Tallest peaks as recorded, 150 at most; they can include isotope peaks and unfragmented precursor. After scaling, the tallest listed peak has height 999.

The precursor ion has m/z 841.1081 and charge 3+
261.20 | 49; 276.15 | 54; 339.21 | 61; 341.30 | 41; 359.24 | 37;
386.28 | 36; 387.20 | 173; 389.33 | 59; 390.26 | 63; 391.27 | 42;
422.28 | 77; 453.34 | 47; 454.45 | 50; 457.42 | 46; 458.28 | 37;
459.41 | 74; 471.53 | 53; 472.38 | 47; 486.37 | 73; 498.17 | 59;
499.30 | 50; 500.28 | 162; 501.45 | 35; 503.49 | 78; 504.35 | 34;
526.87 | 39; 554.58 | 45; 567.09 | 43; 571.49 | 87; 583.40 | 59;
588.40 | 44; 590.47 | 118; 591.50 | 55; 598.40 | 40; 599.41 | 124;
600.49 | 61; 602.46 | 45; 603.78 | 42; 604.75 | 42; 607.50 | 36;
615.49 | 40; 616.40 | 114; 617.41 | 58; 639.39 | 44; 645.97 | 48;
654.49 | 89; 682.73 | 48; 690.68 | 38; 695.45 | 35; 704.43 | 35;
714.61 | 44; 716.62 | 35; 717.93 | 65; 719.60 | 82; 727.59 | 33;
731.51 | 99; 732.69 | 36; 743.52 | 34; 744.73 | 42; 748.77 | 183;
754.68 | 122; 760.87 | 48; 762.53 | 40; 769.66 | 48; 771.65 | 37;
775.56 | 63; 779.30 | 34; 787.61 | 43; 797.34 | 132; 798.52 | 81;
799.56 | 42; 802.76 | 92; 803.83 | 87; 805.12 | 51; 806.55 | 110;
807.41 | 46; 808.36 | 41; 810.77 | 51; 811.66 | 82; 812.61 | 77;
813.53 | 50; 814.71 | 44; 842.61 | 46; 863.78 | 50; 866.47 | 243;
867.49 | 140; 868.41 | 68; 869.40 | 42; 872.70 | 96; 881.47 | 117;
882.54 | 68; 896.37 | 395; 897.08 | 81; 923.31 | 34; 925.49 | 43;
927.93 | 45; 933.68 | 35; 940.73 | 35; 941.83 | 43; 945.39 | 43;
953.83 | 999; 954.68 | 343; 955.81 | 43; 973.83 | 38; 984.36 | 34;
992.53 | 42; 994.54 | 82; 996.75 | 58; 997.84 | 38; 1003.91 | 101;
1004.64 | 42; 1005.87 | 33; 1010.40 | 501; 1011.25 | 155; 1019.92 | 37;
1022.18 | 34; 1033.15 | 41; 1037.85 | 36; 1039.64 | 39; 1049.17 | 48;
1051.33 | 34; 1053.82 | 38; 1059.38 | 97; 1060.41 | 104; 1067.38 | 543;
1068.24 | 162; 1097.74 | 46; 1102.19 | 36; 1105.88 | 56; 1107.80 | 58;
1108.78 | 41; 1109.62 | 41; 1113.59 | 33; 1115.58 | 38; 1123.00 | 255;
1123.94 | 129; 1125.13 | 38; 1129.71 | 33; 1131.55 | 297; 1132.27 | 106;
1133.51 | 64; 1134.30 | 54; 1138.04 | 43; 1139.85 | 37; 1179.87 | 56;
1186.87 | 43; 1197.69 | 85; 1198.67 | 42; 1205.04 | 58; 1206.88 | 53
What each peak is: b(2) at 261.20, b(3) at 389.33, y(5) at 590.47, y(5) 13C at 591.50, b(5)-17 at 599.41, b(5)-17 13C at 600.49, b(5) at 616.40, b(5) 13C at 617.41, y(6) at 719.60, b(6) at 731.51, b(6) 13C at 732.69, y(20)^3 at 754.68, y(7) at 866.47, y(16)^2 at 896.37, y(17)^2 at 953.83, y(8) at 994.54, y(18)^2 at 1010.40, b(19)^2 at 1060.41, y(19)^2 at 1067.38, y(20)^2 at 1131.55
Suggested sequence: IFQNLDGALDEVVLKFEMGQVR
Estimated confidence: very high, 99%
Modifications: none
Bonds covered: 10 of 21
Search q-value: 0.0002
Observed mass: 2520.302 Da

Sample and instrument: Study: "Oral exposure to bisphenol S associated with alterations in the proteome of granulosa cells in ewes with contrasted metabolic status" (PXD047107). The analysed material came from Ovis aries. Digestion of the proteins employed trypsin. Measurements were performed with LTQ Orbitrap Velos as the instrument. Fragments were measured at unit resolution, so match them within 0.5 m/z.